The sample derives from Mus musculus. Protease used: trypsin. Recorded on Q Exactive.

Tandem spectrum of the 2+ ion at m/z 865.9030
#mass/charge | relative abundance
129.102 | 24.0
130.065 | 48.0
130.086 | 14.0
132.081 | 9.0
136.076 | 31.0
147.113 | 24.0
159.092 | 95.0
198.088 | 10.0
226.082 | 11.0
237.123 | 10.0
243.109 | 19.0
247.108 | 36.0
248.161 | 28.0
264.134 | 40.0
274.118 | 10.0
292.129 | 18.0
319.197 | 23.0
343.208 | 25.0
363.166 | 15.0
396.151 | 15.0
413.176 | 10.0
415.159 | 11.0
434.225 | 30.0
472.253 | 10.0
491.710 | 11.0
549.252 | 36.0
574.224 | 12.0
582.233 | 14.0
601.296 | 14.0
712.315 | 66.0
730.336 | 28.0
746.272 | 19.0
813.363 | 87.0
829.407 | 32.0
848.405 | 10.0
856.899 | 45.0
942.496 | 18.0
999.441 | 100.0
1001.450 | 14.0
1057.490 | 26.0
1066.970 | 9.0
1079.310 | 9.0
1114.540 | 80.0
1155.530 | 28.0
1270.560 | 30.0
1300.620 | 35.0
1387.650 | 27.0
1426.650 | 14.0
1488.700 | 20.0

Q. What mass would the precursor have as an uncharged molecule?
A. That works out to 1729.791 Da: (m/z − 1.00728) × 2.

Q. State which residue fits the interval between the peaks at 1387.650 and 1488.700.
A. Between the peaks lies a gap of 101.050, matching threonine (T), for which the residue mass is 101.048.

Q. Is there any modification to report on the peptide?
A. Negative.

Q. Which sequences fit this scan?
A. QNTSWGDIVEEEPAR
Certainty: 0.99
Other possibilities: -

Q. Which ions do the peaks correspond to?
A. y3 +PAR = 343.208 | y4 +E = 472.253 | y5 +E = 601.296 | y6 +E = 730.336 | y7 +V = 829.407 | y8 +I = 942.496 | y10 +GD = 1114.540 | y11 +W = 1300.620 | y12 +S = 1387.650 | y13 +T = 1488.700 | b2 +QN = 243.109 | b2-NH3 = 226.082 | b4-H2O = 413.176 | precursor-H2O²⁺ = 856.899 | int SW = 274.118 | immonium W = 159.092

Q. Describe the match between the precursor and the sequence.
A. theoretical_mz=865.9026; error=+0.4 ppm.

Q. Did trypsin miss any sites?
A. None present.

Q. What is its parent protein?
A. S phase cyclin A-associated protein in the ER (Scaper, F8VQ70), residues 504 to 518.

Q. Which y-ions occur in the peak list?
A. y3, y4, y5, y6, y7, y8, y10, y11, y12 and y13.